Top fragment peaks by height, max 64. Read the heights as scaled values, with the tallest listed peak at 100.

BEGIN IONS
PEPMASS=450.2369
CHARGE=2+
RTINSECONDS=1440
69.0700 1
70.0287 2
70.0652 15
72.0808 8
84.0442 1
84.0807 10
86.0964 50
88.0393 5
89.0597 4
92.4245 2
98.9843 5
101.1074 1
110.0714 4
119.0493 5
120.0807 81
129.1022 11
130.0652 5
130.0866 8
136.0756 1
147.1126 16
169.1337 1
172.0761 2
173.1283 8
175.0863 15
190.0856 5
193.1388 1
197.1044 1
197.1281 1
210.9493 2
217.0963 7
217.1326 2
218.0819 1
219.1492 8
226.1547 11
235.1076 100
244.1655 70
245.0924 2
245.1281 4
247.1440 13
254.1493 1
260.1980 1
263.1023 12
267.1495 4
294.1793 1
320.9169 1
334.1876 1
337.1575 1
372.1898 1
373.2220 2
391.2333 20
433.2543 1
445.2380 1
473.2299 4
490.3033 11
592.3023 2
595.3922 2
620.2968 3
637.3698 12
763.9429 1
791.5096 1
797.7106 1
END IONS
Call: DFFVFPK
Confidence: almost certain
PTMs: none
Precursor error: +0.4 ppm
Share of listed intensity explained: 73%
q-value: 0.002
Order not shown by the fragments: D1-F2
Explained peaks:
mz,ion
70.07,P immonium
72.08,V immonium
84.08,K-NH3 immonium
88.04,a1
101.11,K immonium
120.08,F immonium
129.10,y1-H2O
130.09,y1-NH3
147.11,y1
217.13,internal-FP-CO
219.15,internal-FV-CO
226.15,y2-H2O
235.11,a2
244.17,y2
245.09,b2-H2O
245.13,internal-FP
247.14,internal-FV
263.10,b2
373.22,y3-H2O
391.23,y3
490.30,y4
637.37,y5

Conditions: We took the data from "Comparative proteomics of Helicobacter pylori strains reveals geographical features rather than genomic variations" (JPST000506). Proteolysis was carried out with trypsin.